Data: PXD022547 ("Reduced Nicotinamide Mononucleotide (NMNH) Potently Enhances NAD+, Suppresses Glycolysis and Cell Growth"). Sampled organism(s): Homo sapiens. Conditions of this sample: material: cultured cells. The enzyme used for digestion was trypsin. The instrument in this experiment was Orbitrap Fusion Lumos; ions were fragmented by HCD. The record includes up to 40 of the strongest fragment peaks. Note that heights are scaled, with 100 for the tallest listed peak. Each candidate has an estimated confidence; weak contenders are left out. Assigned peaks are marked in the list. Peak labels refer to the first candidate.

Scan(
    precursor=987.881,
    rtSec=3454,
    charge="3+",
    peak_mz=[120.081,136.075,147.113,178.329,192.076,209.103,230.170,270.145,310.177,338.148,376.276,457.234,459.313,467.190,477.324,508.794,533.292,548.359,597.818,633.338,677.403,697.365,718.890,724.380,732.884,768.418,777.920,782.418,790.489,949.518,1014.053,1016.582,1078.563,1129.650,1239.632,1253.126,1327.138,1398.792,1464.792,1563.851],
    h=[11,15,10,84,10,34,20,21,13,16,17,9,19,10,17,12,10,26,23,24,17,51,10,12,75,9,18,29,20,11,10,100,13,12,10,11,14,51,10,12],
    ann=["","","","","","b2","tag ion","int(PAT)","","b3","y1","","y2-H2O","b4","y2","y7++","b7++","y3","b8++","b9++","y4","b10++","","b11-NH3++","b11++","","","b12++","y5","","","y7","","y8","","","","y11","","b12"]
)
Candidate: AHEEQLK[TMT6plex]EAQAVPATLPELEATK[TMT6plex] 99%
Modified residues: a TMT 6/10/11-plex tag on K7 and a TMT 6/10/11-plex tag on K23; Share of listed intensity explained: 70%; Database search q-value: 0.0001; Observed mass: 2960.621 Da; Order taken from the database: A1-H2, Q5-K7, P13-T15, P17-E18